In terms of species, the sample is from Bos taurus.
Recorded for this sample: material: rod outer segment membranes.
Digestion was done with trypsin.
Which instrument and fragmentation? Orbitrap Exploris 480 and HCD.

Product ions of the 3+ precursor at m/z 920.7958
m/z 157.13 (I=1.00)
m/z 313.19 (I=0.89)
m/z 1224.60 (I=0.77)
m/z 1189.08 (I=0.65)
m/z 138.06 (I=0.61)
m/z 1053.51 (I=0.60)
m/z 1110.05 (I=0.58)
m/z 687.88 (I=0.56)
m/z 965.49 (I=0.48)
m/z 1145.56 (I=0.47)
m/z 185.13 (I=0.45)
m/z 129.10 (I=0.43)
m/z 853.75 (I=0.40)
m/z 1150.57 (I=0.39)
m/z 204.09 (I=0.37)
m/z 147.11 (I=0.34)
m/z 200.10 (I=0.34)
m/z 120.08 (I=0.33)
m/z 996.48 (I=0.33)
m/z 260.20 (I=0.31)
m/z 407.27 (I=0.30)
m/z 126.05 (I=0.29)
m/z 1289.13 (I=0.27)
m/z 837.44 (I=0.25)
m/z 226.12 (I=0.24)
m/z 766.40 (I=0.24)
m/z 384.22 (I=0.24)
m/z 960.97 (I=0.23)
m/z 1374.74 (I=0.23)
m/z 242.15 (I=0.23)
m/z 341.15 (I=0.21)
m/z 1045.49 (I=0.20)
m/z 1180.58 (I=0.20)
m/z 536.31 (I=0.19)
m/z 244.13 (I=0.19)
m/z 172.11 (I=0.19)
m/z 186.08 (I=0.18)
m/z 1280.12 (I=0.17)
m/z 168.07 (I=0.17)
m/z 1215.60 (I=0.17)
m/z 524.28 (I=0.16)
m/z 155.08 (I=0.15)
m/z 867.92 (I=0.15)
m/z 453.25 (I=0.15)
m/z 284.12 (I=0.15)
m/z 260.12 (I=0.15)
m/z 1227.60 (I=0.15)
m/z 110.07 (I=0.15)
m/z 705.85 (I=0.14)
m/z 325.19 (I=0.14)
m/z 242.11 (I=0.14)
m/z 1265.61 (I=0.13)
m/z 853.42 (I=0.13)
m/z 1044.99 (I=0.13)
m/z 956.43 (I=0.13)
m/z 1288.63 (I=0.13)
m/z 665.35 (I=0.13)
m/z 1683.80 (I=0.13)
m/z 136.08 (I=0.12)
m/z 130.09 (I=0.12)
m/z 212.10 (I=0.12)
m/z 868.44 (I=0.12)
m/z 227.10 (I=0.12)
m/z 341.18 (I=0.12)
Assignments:
147.11: y1 +K
260.20: y2 +I
407.27: y3 +F
536.31: y4 +E
665.35: y5 +E
766.40: y6 +T
837.44: y7 +A
965.49: y9 +GA
1150.57: y11 +NA
1265.61: y12 +D
867.92: y16^2+
960.97: y17^2+ +W
996.48: y18^2+ +A
1053.51: y19^2+ +N
1110.05: y20^2+ +L
1145.56: y21^2+ +A
1189.08: y22^2+ +S
1224.60: y23^2+ +A
1288.63: y24^2+ +Q
185.13: b2 +AL
313.19: b3 +Q
384.22: b4 +A
129.10: y1-18
130.09: y1-17
1044.99: y19-17^2+
1180.58: y22-17^2+
1215.60: y23-18^2+
1280.12: y24-17^2+
453.25: b5-18
524.28: b6-18
157.13: a2
172.11: int. QA-28
200.10: int. QA
226.12: int. AAT-18
242.15: int. LQ
244.13: int. AAT
120.08: immonium F
1045.49: y19-17^2+ M+1
1289.13: y24^2+ M+1
Interpretation: ALQASALNAWRGQQDNAGAATEEFIK
Reliability: high, 99%
Not ruled out: none
Chemical formula: C119H186N36O40; Theoretical neutral mass: 2759.3627 Da; Mass error: +1.0 ppm; Share of listed intensity explained: 71%; Protein: Fructose-bisphosphate aldolase (ALDOC, A0A3S5ZPB0); Taxon: Bos taurus; Order not shown by the fragments: A1-L2, R11-Q14, N16-A17, G18-A19